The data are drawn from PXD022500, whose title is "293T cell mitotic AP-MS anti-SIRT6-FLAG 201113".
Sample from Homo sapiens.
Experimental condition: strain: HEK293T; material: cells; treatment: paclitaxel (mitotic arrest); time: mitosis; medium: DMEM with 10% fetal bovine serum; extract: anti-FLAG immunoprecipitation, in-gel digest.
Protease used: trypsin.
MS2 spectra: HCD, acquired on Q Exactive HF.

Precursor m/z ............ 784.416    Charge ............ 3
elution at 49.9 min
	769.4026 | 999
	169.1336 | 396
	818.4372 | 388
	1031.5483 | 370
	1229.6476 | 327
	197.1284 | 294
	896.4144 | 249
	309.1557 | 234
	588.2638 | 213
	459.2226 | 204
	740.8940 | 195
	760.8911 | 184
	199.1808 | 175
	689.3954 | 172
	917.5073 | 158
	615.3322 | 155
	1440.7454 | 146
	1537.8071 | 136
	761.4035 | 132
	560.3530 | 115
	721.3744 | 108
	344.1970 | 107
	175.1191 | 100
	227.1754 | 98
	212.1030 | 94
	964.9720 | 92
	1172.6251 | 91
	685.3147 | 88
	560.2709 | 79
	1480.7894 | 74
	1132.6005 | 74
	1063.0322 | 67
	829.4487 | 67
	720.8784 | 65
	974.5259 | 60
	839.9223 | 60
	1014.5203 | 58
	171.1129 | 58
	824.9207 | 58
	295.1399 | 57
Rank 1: ILPVFDEPPNPTNVEESLK(cam)R
Estimated confidence: 70%
Measured neutral mass: 2350.226 Da
Marked peaks:
175.1191: y1
560.3530: y4
689.3954: y5
818.4372: y6
917.5073: y7
1031.5483: y8
1132.6005: y9
1229.6476: y10
615.3322: y10²⁺
1440.7454: y12
720.8784: y12²⁺
1537.8071: y13
769.4026: y13²⁺
964.9720: y16²⁺
1063.0322: y18²⁺
227.1754: b2
760.8911: y13-NH3²⁺
824.9207: y14-H2O²⁺
199.1808: a2
169.1336: int PV-CO
197.1284: int PV
212.1030: int PN
309.1557: int PPN
344.1970: int PVF
459.2226: int PVFD
588.2638: int PVFDE
721.3744: y12²⁺ iso1